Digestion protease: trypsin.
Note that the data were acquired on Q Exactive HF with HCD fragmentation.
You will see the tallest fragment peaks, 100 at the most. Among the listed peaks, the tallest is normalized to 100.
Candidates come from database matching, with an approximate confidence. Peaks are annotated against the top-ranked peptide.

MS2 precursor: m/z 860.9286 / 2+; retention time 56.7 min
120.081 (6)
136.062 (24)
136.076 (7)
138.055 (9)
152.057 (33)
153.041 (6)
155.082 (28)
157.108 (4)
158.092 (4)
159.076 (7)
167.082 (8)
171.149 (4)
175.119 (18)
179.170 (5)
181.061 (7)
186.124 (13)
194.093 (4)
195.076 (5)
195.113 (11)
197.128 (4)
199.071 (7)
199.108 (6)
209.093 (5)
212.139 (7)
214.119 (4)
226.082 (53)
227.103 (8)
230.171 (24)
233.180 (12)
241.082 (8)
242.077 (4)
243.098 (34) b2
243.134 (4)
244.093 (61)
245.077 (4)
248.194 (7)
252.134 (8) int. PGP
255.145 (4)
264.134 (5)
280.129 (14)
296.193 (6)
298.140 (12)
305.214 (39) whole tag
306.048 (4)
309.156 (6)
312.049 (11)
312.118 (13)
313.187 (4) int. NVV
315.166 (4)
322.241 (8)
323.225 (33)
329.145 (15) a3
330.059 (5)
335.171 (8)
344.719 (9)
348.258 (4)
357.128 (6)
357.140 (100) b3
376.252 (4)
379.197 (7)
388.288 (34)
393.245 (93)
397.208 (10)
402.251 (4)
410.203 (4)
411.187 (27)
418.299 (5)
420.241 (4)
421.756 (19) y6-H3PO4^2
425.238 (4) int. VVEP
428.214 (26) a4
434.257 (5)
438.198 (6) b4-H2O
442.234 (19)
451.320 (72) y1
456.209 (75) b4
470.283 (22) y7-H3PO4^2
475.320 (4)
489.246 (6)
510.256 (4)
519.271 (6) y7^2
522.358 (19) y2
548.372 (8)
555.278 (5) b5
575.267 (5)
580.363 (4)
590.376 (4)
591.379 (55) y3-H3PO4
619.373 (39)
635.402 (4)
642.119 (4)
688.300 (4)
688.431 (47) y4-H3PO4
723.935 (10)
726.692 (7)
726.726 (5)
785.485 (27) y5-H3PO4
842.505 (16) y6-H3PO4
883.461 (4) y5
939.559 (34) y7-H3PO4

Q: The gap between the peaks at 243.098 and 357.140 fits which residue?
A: The gap comes to 114.042. The residue that fits is asparagine (N), residue mass 114.043.

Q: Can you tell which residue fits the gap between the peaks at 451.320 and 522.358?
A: Observed 71.038, residue mass 71.037, matched to alanine (A).

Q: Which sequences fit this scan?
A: {"(+42.01)-AENVVEPGPPS(+79.97)AK(+304.21)": "high"}

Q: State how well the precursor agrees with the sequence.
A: Since the calculated m/z is 860.9275, the error works out to +1.2 ppm.